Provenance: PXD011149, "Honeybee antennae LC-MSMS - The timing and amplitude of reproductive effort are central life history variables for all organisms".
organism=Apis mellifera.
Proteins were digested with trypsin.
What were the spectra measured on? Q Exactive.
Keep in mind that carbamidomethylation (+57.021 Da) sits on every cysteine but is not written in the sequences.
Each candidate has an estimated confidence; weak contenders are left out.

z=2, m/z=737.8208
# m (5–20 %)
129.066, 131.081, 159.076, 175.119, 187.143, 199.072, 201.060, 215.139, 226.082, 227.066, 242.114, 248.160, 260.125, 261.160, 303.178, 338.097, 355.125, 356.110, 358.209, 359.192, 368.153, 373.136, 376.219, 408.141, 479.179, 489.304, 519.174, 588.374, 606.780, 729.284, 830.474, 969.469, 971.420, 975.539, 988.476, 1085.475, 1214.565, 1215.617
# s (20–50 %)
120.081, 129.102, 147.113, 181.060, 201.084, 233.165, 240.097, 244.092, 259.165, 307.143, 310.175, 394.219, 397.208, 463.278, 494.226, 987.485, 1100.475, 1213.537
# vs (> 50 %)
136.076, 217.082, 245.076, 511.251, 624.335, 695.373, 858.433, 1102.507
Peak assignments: 147.113 y1 +K | 310.175 y2 +Y | 397.208 y3 +S | 511.251 y4 +N | 624.335 y5 +I | 695.373 y6 +A | 858.433 y7 +Y | 987.485 y8 +E | 1102.507 y9 +D | 245.076 b2 +DE | 373.136 b3 +Q | 129.102 y1-H2O | 494.226 y4-NH3 | 969.469 y8-H2O | 1085.475 y9-NH3 | 1213.537 y10-NH3 | 606.780 y10-H2O++ | 227.066 b2-H2O | 355.125 b3-H2O | 356.110 b3-NH3 | 217.082 a2 | 244.092 int. QD | 408.141 int. DEY | 479.179 int. DEYA | 136.076 imm Y
Top candidate: DEQDEYAINSYK
Match confidence: 99%
PTMs: none; Calculated mass: 1473.6260 Da; Mass error: +0.7 ppm; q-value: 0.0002; Taxon: Apis mellifera; Order not fixed by the main ion series: D1-E2